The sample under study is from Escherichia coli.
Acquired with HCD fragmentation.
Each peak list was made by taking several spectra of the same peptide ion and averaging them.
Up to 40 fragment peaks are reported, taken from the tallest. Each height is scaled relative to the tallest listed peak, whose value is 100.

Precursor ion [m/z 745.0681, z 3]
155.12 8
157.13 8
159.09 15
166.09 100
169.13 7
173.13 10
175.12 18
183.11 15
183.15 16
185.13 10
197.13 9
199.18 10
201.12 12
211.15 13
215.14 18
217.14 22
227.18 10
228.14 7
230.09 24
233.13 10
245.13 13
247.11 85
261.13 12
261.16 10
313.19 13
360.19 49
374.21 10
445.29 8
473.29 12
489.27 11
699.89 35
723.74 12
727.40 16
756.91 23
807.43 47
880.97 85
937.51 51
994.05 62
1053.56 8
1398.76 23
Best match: VM[+15.9949]LLFTNPTDVERLVEGGVK (90%)
PTMs: oxidation on M2 | Intensity explained: 52% | Cleavages seen: 6 of 19 | Residues whose order the peaks leave open: V1-M2, P8-V15, E16-K20
Interpreted peaks:
183.11 b2-CH4SO
199.18 LL-CO internal
227.18 LL internal
233.13 M[+15.9949]L-CO internal
247.11 b2
261.13 M[+15.9949]L internal
261.16 LF internal
374.21 M[+15.9949]LL internal
445.29 a4
473.29 b4
489.27 y5
699.89 y13^2
723.74 p-CH4SO^3
756.91 y14^2
807.43 y15^2
880.97 y16^2
994.05 y18^2
1398.76 y13